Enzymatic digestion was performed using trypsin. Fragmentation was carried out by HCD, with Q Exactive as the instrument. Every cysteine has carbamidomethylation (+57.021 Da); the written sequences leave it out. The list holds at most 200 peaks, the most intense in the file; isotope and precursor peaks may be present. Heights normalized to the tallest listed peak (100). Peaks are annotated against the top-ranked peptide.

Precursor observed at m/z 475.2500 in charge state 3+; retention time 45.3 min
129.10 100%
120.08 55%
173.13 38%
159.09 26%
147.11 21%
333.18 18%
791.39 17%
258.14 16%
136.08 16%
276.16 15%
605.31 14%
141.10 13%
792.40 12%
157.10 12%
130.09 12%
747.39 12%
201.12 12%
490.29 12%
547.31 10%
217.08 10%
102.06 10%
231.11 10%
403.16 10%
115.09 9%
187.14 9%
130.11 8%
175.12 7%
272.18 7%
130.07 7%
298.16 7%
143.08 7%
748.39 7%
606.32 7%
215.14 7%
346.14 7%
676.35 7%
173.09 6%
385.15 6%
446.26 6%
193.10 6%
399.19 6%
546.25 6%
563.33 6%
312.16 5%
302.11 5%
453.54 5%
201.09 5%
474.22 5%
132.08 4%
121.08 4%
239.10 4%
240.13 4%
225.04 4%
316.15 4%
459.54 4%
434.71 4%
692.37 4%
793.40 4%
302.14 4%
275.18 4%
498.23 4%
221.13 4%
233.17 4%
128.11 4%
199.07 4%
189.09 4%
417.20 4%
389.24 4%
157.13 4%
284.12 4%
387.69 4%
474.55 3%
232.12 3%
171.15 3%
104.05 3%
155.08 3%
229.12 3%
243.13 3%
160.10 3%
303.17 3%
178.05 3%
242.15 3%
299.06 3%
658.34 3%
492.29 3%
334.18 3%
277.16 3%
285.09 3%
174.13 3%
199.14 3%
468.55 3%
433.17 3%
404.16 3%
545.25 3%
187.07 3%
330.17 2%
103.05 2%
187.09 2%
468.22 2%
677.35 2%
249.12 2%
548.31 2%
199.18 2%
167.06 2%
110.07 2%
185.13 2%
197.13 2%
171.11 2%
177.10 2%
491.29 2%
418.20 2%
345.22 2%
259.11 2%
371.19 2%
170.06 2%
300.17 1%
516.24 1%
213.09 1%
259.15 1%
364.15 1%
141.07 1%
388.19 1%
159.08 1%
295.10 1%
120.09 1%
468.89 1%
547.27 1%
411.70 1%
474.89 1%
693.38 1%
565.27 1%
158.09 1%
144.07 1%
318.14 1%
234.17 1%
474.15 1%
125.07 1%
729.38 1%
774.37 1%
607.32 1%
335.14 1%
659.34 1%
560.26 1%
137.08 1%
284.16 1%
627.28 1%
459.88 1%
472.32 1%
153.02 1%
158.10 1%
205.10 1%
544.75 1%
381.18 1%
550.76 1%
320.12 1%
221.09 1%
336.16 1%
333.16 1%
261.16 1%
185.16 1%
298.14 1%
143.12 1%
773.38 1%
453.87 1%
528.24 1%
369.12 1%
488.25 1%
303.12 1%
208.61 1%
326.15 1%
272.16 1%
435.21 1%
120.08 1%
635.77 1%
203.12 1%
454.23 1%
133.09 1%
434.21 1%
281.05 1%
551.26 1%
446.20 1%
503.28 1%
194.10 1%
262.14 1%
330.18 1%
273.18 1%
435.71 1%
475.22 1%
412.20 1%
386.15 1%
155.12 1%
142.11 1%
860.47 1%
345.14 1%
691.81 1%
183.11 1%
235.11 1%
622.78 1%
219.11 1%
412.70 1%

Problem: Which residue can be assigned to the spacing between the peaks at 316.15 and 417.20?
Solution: Observed difference: 101.05. Matching residue: threonine (T). Residue mass: 101.05.

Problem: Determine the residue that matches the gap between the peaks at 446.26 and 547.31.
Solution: The separation is 101.05, consistent with threonine (T) at residue mass 101.05.

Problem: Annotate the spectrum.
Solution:
  147.11 y1 +K
  276.16 y2 +E
  333.18 y3 +G
  446.26 y4 +L
  547.31 y5 +T
  676.35 y6 +E
  747.39 y7 +A
  860.47 y8 +I
  201.12 b2 +SI
  316.15 b3 +D
  417.20 b4 +T
  129.10 y1-18
  130.09 y1-17
  258.14 y2-18
  658.34 y6-18
  330.17 y6-17^2
  729.38 y7-18
  183.11 b2-18
  298.14 b3-18
  399.19 b4-18
  546.25 b5-18
  173.13 a2
  272.16 int TLG
  284.12 int AET-18
  302.14 int AET
  346.14 int DTF-18
  364.15 int DTF
  102.06 imm E
  120.08 imm F
  121.08 imm F M+1
  130.11 y1-18 M+1
  174.13 a2 M+1
  259.15 y2-18 M+1
  277.16 y2 M+1
  334.18 y3 M+1
  548.31 y5 M+1
  659.34 y6-18 M+1
  677.35 y6 M+1
  748.39 y7 M+1

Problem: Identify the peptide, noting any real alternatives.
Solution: SIDTFIAETLGEK
Certainty: 0.99

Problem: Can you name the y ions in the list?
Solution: y1, y2, y3, y4, y5, y6, y7 and y8.

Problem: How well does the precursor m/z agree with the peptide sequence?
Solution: Error +2.8 ppm vs. calculated m/z 475.2487.